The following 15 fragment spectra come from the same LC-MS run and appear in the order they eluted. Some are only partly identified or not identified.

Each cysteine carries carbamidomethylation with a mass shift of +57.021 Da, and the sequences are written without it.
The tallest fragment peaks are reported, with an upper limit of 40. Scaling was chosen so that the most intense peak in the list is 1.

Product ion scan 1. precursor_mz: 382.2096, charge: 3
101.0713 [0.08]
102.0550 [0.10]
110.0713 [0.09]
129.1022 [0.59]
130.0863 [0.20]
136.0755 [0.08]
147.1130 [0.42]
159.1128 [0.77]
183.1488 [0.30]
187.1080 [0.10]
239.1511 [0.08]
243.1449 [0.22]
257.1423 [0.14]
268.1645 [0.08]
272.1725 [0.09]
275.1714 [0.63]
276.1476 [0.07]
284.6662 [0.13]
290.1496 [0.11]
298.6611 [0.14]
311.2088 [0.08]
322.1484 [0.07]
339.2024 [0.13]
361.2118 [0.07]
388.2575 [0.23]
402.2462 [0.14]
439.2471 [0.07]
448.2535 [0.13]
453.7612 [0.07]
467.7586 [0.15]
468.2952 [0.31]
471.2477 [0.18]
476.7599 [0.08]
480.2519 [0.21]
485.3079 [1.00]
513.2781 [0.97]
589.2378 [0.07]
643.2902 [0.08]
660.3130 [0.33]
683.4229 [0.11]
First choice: VREQM[+15.9949]PIGAK
Posterior probability: 0.99
Close rivals: none found
Theoretical neutral mass: 1143.6070 Da; Bond coverage: 5 of 9; Neutral mass: 1143.607 Da
Fragment assignments: 101.0713 -> Imm-Q; 102.0550 -> Imm-E; 129.1022 -> y1-H2O; 130.0863 -> y1-NH3; 147.1130 -> y1; 239.1511 -> b2-NH3; 257.1423 -> b4²⁺; 268.1645 -> internal PIG; 275.1714 -> y3; 322.1484 -> b5-NH3²⁺; 339.2024 -> internal PIGA; 388.2575 -> y4; 485.3079 -> y5; 513.2781 -> b4; 643.2902 -> b5-NH3; 660.3130 -> b5

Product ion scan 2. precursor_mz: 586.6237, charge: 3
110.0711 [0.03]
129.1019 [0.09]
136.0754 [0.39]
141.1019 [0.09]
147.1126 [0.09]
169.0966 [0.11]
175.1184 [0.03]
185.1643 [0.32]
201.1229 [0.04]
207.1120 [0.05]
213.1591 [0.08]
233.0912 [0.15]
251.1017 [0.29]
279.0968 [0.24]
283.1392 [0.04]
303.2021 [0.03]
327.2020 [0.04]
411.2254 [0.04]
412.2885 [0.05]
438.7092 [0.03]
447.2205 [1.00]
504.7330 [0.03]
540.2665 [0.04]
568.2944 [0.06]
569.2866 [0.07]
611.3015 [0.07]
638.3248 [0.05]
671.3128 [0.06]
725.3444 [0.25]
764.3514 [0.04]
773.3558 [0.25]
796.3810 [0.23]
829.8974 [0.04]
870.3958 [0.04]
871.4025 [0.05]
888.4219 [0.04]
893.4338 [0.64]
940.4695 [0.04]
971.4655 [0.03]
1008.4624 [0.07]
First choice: VIGFTGASHSYPAHADK
Posterior probability: 0.90
Close rivals: none found
Theoretical neutral mass: 1756.8533 Da; Bond coverage: 6 of 16; Neutral mass: 1756.849 Da
Fragment assignments: 110.0711 -> Imm-H; 129.1019 -> y1-H2O; 136.0754 -> Imm-Y; 147.1126 -> y1; 185.1643 -> a2; 213.1591 -> b2; 504.7330 -> y9-NH3²⁺; 638.3248 -> y6; 671.3128 -> y13²⁺; 764.3514 -> y15-H2O²⁺; 773.3558 -> y15²⁺; 829.8974 -> y16²⁺; 888.4219 -> y8
Apparently also in the isolation window: YDPANAETYK (2+), giving 279.0968 -> b2; 411.2254 -> y3; 540.2665 -> y4; 611.3015 -> y5; 725.3444 -> y6; 796.3810 -> y7; 893.4338 -> y8; 1008.4624 -> y9

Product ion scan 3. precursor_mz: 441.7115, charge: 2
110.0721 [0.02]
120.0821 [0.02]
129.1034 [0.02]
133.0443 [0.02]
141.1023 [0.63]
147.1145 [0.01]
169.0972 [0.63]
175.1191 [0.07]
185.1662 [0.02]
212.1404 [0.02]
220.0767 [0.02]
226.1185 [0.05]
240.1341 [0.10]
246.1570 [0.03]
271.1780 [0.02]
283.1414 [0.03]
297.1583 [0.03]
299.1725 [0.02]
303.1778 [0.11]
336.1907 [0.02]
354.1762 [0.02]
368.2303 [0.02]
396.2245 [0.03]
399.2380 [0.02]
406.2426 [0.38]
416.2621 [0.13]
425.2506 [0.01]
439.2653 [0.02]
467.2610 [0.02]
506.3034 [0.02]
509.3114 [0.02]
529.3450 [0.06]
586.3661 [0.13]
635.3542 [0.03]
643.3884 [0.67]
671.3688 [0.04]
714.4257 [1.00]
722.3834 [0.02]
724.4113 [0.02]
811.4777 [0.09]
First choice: CSEFLAR
Posterior probability: 0.90
Close rivals: none found
Theoretical neutral mass: 881.4065 Da; Bond coverage: 5 of 6; Neutral mass: 881.408 Da
Fragment assignments: 120.0821 -> Imm-F; 133.0443 -> a1; 175.1191 -> y1; 220.0767 -> a2; 246.1570 -> y2; 506.3034 -> y4; 635.3542 -> y5; 722.3834 -> y6
Apparently also in the isolation window: APAGGLIGAR (2+), giving 169.0972 -> b2; 240.1341 -> b3; 297.1583 -> b4; 303.1778 -> y3; 354.1762 -> b5; 416.2621 -> y4; 467.2610 -> b6; 529.3450 -> y5; 586.3661 -> y6; 643.3884 -> y7; 714.4257 -> y8; 811.4777 -> y9

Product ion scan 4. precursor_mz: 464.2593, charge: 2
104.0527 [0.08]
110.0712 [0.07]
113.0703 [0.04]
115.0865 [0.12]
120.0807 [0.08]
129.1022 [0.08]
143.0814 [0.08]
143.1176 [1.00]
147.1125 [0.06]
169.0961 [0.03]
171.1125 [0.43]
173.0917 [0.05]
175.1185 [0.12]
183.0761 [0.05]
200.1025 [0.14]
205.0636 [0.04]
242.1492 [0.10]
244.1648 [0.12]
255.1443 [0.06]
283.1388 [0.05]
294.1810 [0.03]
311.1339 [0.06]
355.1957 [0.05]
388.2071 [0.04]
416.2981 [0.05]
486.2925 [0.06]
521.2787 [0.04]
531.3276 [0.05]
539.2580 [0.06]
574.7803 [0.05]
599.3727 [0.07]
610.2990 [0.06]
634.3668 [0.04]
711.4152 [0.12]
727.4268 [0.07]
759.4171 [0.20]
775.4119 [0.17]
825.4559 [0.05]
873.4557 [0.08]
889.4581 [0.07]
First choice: EAGALIEPK
Posterior probability: 0.90
Close rivals: none found
Theoretical neutral mass: 926.5073 Da; Bond coverage: 5 of 8; Neutral mass: 926.504 Da
Fragment assignments: 129.1022 -> y1-H2O; 147.1125 -> y1; 173.0917 -> a2; 183.0761 -> b2-H2O; 244.1648 -> y2; 311.1339 -> b4-H2O; 355.1957 -> y3-H2O; 486.2925 -> y4; 599.3727 -> y5; 727.4268 -> y7
Apparently also in the isolation window: AVAAGM[+15.9949]NPMDLKR (3+), giving 171.1125 -> b2; 175.1185 -> y1; 242.1492 -> b3; 416.2981 -> y3; 759.4171 -> y6; 873.4557 -> y7

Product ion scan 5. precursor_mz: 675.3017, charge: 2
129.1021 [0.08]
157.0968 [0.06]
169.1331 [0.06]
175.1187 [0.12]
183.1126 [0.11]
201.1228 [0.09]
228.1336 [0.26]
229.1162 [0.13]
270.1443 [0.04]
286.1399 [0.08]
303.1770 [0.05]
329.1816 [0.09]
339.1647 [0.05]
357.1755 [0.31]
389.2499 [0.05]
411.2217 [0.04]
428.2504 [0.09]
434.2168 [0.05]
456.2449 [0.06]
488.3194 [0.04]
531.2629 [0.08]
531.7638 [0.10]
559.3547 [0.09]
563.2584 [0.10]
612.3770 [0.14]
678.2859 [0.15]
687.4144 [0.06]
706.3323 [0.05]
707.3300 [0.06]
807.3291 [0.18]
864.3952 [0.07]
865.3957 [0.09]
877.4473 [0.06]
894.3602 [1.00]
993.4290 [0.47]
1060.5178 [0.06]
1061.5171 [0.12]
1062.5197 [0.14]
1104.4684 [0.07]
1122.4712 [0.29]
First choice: AGVEVSEDEMQR
Posterior probability: 0.99
Close rivals: none found
Theoretical neutral mass: 1348.5929 Da; Bond coverage: 9 of 11; Neutral mass: 1348.589 Da
Fragment assignments: 129.1021 -> internal GV-CO; 157.0968 -> internal GV; 175.1187 -> y1; 201.1228 -> internal VE-CO; 228.1336 -> b3; 229.1162 -> internal VE; 286.1399 -> internal GVE; 303.1770 -> y2; 329.1816 -> a4; 339.1647 -> b4-H2O; 357.1755 -> b4; 428.2504 -> a5; 434.2168 -> y3; 456.2449 -> b5; 563.2584 -> y4; 678.2859 -> y5; 807.3291 -> y6; 894.3602 -> y7; 993.4290 -> y8; 1104.4684 -> y9-H2O; 1122.4712 -> y9
Apparently also in the isolation window: KSQTFSTAEDNQQAVTIR (3+), giving 389.2499 -> y3; 488.3194 -> y4; 559.3547 -> y5; 687.4144 -> y6

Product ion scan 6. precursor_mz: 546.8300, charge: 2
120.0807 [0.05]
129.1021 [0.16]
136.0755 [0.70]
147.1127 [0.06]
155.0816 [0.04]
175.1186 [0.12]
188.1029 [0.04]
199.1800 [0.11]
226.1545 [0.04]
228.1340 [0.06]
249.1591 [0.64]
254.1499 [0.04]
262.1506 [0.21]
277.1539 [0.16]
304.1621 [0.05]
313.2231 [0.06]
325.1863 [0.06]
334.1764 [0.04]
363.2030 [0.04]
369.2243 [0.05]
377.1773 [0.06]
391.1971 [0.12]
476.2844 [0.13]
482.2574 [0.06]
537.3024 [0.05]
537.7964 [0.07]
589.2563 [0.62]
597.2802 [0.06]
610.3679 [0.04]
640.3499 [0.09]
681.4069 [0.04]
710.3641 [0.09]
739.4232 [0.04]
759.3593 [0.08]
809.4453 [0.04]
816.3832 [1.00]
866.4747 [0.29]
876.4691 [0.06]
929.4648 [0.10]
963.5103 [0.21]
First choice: ILGGAAAAVPPR
Posterior probability: 0.90
Close rivals: none found
Theoretical neutral mass: 1091.6451 Da; Bond coverage: 5 of 11; Neutral mass: 1091.645 Da
Fragment assignments: 175.1186 -> y1; 199.1800 -> a2; 369.2243 -> y3; 610.3679 -> y6; 681.4069 -> y7; 866.4747 -> y10
Apparently also in the isolation window: YLGGIPDDSR (2+), giving 262.1506 -> y2; 277.1539 -> b2; 334.1764 -> b3; 377.1773 -> y3; 391.1971 -> b4; 589.2563 -> y5; 759.3593 -> y7; 816.3832 -> y8; 929.4648 -> y9

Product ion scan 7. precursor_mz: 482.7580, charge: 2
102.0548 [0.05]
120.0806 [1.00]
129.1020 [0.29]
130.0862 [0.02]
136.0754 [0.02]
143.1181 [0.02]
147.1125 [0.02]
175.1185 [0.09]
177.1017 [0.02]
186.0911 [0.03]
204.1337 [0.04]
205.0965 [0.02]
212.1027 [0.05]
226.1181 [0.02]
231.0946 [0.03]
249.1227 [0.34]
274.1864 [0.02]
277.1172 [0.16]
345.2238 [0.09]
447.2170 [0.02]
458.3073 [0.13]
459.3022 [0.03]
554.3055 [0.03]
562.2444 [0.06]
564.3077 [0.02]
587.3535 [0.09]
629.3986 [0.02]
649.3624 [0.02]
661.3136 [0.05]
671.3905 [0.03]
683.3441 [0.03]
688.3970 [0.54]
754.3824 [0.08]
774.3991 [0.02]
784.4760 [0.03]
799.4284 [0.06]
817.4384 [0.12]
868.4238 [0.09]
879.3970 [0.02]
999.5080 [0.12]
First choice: FETEIAVR
Posterior probability: 0.99
Close rivals: none found
Theoretical neutral mass: 963.5025 Da; Bond coverage: 7 of 7; Neutral mass: 963.501 Da
Fragment assignments: 102.0548 -> Imm-E; 120.0806 -> Imm-F; 175.1185 -> y1; 231.0946 -> internal ET; 249.1227 -> a2; 274.1864 -> y2; 277.1172 -> b2; 345.2238 -> y3; 458.3073 -> y4; 587.3535 -> y5; 688.3970 -> y6; 799.4284 -> y7-H2O; 817.4384 -> y7

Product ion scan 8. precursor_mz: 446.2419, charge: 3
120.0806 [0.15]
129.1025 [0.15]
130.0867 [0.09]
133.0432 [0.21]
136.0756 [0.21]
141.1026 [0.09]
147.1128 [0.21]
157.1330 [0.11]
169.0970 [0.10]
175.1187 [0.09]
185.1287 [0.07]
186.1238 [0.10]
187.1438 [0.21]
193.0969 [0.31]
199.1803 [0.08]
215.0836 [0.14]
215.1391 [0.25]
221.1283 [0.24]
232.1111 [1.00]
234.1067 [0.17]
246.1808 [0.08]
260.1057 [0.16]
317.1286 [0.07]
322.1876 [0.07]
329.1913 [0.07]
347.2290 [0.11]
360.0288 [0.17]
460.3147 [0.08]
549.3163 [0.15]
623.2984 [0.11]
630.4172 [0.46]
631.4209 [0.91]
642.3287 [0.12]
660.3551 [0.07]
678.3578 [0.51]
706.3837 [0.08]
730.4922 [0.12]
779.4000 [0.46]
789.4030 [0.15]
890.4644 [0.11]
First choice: GYLLTEEDKLR
Posterior probability: 0.90
Close rivals: none found
Theoretical neutral mass: 1335.7034 Da; Bond coverage: 4 of 10; Neutral mass: 1335.704 Da
Fragment assignments: 136.0756 -> Imm-Y; 175.1187 -> y1; 193.0969 -> a2; 660.3551 -> y5; 789.4030 -> y6; 890.4644 -> y7
Apparently also in the isolation window: CVGLITVK (2+), giving 147.1128 -> y1; 246.1808 -> y2; 260.1057 -> b2; 317.1286 -> b3; 347.2290 -> y3; 460.3147 -> y4; 630.4172 -> y6

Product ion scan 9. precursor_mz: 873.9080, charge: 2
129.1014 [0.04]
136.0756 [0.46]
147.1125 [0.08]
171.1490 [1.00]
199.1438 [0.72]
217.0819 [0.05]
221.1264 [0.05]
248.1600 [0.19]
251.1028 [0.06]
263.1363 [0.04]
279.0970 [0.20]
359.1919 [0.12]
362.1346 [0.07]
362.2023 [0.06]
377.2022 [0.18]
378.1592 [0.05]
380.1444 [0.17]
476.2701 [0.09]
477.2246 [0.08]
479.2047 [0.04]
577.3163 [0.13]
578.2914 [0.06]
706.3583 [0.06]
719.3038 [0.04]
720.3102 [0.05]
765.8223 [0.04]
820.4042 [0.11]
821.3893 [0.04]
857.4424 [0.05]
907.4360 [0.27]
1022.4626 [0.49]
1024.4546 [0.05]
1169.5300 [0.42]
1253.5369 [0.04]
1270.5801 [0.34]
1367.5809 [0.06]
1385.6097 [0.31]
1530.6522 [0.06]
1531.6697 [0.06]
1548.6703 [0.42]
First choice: VVYDTFDSNETVETK
Posterior probability: 0.99
Close rivals: none found
Theoretical neutral mass: 1745.7996 Da; Bond coverage: 13 of 14; Neutral mass: 1745.801 Da
Fragment assignments: 129.1014 -> y1-H2O; 136.0756 -> Imm-Y; 147.1125 -> y1; 171.1490 -> a2; 199.1438 -> b2; 217.0819 -> internal DT; 248.1600 -> y2; 251.1028 -> internal YD-CO; 263.1363 -> internal VY; 279.0970 -> internal YD; 359.1919 -> y3-H2O; 362.1346 -> internal YDT-H2O; 377.2022 -> y3; 380.1444 -> internal YDT; 476.2701 -> y4; 577.3163 -> y5; 706.3583 -> y6; 820.4042 -> y7; 907.4360 -> y8; 1022.4626 -> y9; 1169.5300 -> y10; 1253.5369 -> b11-H2O; 1270.5801 -> y11; 1385.6097 -> y12; 1530.6522 -> y13-H2O; 1548.6703 -> y13

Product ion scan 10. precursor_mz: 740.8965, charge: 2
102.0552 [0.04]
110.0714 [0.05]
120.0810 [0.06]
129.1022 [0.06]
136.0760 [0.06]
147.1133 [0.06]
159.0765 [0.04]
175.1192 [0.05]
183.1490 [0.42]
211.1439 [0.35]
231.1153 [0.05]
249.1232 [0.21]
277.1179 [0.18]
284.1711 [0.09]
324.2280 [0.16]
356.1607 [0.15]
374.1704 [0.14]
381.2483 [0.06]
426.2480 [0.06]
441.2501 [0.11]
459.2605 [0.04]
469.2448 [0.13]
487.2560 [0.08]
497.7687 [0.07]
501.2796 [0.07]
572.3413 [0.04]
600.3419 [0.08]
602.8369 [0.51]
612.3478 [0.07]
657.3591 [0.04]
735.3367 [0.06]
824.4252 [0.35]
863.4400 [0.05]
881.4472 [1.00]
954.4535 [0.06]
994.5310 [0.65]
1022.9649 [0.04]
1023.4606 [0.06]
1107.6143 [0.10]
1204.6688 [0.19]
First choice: EFPILGPDSVAAHK
Posterior probability: 0.99
Close rivals: none found
Theoretical neutral mass: 1479.7722 Da; Bond coverage: 9 of 13; Neutral mass: 1479.778 Da
Fragment assignments: 102.0552 -> a1; 110.0714 -> Imm-H; 120.0810 -> Imm-F; 129.1022 -> y1-H2O; 147.1133 -> y1; 183.1490 -> internal PI-CO; 211.1439 -> internal PI; 249.1232 -> a2; 277.1179 -> b2; 284.1711 -> y2; 324.2280 -> internal PIL; 356.1607 -> b3-H2O; 374.1704 -> b3; 381.2483 -> internal PILG; 426.2480 -> y4; 459.2605 -> a4; 469.2448 -> b4-H2O; 487.2560 -> b4; 497.7687 -> y10²⁺; 572.3413 -> a5; 600.3419 -> b5; 602.8369 -> y12²⁺; 612.3478 -> y6; 657.3591 -> b6; 824.4252 -> y8; 863.4400 -> y9-H2O; 881.4472 -> y9; 994.5310 -> y10; 1107.6143 -> y11; 1204.6688 -> y12

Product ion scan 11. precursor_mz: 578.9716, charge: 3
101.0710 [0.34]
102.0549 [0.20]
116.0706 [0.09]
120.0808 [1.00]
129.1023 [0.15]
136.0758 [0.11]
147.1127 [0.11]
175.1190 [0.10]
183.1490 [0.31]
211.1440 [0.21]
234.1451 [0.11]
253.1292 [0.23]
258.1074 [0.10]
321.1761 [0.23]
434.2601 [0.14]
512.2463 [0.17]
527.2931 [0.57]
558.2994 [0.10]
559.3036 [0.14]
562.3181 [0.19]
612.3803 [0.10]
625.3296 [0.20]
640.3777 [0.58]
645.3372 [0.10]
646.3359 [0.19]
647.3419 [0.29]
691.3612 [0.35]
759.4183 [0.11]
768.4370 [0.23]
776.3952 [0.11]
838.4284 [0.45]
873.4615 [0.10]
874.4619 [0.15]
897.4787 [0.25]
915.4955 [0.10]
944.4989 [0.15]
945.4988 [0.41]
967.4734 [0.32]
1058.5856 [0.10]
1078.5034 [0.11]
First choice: QRELLQEFEQLSSK
Posterior probability: 0.99
Close rivals: none found
Theoretical neutral mass: 1733.8948 Da; Bond coverage: 10 of 13; Neutral mass: 1733.893 Da
Fragment assignments: 101.0710 -> a1; 102.0549 -> Imm-E; 120.0808 -> Imm-F; 129.1023 -> y1-H2O; 147.1127 -> y1; 234.1451 -> y2; 258.1074 -> internal QE; 321.1761 -> y3; 434.2601 -> y4; 527.2931 -> b4; 562.3181 -> y5; 612.3803 -> a5; 640.3777 -> b5; 691.3612 -> y6; 768.4370 -> b6; 838.4284 -> y7; 897.4787 -> b7; 967.4734 -> y8; 1078.5034 -> y9-NH3

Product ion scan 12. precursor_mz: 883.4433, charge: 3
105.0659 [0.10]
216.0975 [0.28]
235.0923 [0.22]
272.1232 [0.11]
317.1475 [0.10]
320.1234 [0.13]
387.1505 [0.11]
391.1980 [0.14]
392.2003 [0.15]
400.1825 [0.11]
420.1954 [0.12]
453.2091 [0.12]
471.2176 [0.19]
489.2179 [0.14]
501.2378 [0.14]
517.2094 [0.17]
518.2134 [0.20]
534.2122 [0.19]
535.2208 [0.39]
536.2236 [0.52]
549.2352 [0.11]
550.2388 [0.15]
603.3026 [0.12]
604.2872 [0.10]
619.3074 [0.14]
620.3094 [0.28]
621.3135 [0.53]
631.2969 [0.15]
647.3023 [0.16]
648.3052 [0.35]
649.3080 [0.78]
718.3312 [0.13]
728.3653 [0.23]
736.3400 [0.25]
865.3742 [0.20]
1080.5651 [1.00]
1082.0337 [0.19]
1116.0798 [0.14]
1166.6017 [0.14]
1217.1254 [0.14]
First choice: SQTTAPATAQQPLGAQRPGFFGGFGR
Posterior probability: 0.60
Close rivals: something unlisted - 0.40
Neutral mass: 2647.308 Da
Fragment assignments: 216.0975 -> b2; 317.1475 -> b3; 400.1825 -> b4-H2O; 471.2176 -> b5-H2O; 1080.5651 -> y21²⁺; 1116.0798 -> y22²⁺; 1166.6017 -> y23²⁺; 1217.1254 -> y24²⁺

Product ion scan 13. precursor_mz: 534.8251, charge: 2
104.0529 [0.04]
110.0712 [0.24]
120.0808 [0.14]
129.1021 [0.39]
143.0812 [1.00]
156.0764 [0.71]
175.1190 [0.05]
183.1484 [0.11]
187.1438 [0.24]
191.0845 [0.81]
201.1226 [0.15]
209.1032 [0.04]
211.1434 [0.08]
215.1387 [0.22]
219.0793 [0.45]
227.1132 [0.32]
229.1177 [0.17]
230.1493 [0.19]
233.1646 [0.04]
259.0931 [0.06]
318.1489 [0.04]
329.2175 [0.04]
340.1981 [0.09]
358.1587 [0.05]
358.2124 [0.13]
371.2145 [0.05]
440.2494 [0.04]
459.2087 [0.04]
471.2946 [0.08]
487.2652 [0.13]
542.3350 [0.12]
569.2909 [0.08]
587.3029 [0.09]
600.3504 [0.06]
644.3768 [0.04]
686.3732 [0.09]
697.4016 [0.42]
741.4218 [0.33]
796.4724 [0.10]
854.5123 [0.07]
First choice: TLLPQLIDR
Posterior probability: 0.90
Close rivals: none found
Theoretical neutral mass: 1067.6339 Da; Bond coverage: 4 of 8; Neutral mass: 1067.636 Da
Fragment assignments: 175.1190 -> y1; 187.1438 -> a2; 215.1387 -> b2; 371.2145 -> y6²⁺; 644.3768 -> y5; 741.4218 -> y6; 854.5123 -> y7
Apparently also in the isolation window: SMVEETKVPLFLAH (3+), giving 156.0764 -> y1; 219.0793 -> b2; 227.1132 -> y2; 318.1489 -> b3; 340.1981 -> y3; 487.2652 -> y4; 600.3504 -> y5; 697.4016 -> y6; 796.4724 -> y7

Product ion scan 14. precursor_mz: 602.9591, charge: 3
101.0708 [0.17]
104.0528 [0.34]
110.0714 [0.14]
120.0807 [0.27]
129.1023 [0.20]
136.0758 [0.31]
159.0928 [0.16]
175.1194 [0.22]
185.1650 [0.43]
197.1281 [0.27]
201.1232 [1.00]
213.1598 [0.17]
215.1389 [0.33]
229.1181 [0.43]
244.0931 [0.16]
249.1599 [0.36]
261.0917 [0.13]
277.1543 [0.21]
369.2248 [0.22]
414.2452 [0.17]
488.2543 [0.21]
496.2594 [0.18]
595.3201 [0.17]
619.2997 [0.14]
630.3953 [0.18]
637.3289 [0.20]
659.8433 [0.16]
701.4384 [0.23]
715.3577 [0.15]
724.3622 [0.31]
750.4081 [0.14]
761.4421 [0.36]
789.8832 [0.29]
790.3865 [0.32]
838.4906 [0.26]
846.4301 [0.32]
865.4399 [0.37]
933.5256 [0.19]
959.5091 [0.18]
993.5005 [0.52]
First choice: DLMEESTYHALIAASR
Posterior probability: 0.99
Close rivals: none found
Theoretical neutral mass: 1805.8618 Da; Bond coverage: 9 of 15; Neutral mass: 1805.855 Da
Fragment assignments: 104.0528 -> Imm-M; 110.0714 -> Imm-H; 136.0758 -> Imm-Y; 175.1194 -> y1; 201.1232 -> a2; 229.1181 -> b2; 261.0917 -> internal ME; 595.3201 -> y11²⁺; 630.3953 -> y6; 659.8433 -> y12²⁺; 701.4384 -> y7; 715.3577 -> y13-H2O²⁺; 724.3622 -> y13²⁺; 789.8832 -> y14²⁺; 790.3865 -> y14²⁺ isotope; 838.4906 -> y8; 846.4301 -> y15²⁺

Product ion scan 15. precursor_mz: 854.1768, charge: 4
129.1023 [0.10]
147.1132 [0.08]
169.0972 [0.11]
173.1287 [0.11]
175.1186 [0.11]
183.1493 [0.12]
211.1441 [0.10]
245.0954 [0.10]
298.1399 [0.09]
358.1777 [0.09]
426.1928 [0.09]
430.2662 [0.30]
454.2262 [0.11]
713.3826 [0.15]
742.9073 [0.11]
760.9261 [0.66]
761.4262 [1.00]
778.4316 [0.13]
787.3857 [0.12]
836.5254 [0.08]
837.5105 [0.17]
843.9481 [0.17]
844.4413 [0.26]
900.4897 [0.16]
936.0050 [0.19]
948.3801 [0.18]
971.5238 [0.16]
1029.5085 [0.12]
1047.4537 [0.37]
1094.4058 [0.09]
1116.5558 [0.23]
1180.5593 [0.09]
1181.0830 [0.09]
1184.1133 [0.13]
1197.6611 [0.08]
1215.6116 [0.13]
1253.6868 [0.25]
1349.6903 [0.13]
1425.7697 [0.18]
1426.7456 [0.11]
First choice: FHDQFASDVPAEQAALMAAAQRPVTEAALTEK
Posterior probability: 0.90
Close rivals: none found
Theoretical neutral mass: 3412.6722 Da; Bond coverage: 9 of 31; Neutral mass: 3412.678 Da
Fragment assignments: 129.1023 -> y1-H2O; 147.1132 -> y1; 298.1399 -> internal PAE; 742.9073 -> y14²⁺; 778.4316 -> y15²⁺; 843.9481 -> y16²⁺; 844.4413 -> y8-H2O; 900.4897 -> y17²⁺; 936.0050 -> y18²⁺; 948.3801 -> b8; 971.5238 -> y19²⁺; 1047.4537 -> b9; 1184.1133 -> y23²⁺; 1197.6611 -> y11-NH3

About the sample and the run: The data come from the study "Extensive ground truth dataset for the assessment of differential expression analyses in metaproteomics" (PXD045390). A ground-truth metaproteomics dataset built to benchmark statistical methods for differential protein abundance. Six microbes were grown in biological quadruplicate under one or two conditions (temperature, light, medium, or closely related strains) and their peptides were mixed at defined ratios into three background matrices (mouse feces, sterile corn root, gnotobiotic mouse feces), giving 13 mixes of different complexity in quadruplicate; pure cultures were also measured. Protease: trypsin. Peptides were fragmented with HCD and the spectra were recorded on Orbitrap Exploris 480.